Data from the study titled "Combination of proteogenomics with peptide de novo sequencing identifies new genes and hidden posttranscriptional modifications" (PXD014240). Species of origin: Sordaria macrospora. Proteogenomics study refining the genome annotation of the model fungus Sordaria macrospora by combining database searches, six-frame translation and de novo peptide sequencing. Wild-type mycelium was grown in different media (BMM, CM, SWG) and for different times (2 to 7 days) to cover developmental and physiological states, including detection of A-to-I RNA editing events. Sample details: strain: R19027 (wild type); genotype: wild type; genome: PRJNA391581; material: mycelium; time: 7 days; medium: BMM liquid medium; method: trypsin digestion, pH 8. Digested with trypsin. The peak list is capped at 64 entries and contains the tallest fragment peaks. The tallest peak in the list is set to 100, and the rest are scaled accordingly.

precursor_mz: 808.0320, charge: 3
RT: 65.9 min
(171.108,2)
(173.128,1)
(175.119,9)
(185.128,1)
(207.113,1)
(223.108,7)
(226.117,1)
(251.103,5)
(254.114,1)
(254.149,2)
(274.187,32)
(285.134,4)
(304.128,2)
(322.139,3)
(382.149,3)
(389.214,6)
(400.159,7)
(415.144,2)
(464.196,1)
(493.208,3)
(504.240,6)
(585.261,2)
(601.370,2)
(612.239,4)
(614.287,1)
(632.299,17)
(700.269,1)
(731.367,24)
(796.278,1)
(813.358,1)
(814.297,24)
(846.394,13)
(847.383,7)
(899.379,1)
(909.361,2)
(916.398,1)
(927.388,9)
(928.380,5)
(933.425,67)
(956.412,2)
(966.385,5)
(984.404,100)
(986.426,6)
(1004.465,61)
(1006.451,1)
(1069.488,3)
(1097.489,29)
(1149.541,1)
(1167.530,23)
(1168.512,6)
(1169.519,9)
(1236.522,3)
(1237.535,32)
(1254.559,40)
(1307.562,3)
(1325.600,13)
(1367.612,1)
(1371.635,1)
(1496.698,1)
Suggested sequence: HFDPDSDLGLASYASDVQDDVR
ID confidence: high, 99%
Modified residues: none
Molecular formula: C103H152N28O40
Error: +0.9 ppm
From protein: Ras-GAP domain-containing protein (SMACR_02368, A0A8S8ZSU8)
Position in protein: 409-430
Annotation: 984.404 b9, 933.425 y8, 1004.465 y9, 1254.559 y11, 274.187 y2, 1237.535 b12-H2O, 1097.489 b10, 814.297 b7, 731.367 y6, 1167.530 y10, 632.299 y5, 1325.600 y12, 846.394 y7, 175.119 y1, 927.388 b8, 223.108 internal SY-CO, 400.159 b3, 389.214 y3, 504.240 y4, 966.385 b9-H2O, 251.103 internal SY, 612.239 b5, 285.134 b2, 382.149 b3-H2O, 1069.488 y20++, 322.139 internal ASY, 304.128 internal ASY-H2O, 956.412 a9, 415.144 internal DPDS, 916.398 y8-NH3, 464.196 b8++, 614.287 y5-H2O, 185.128 internal LA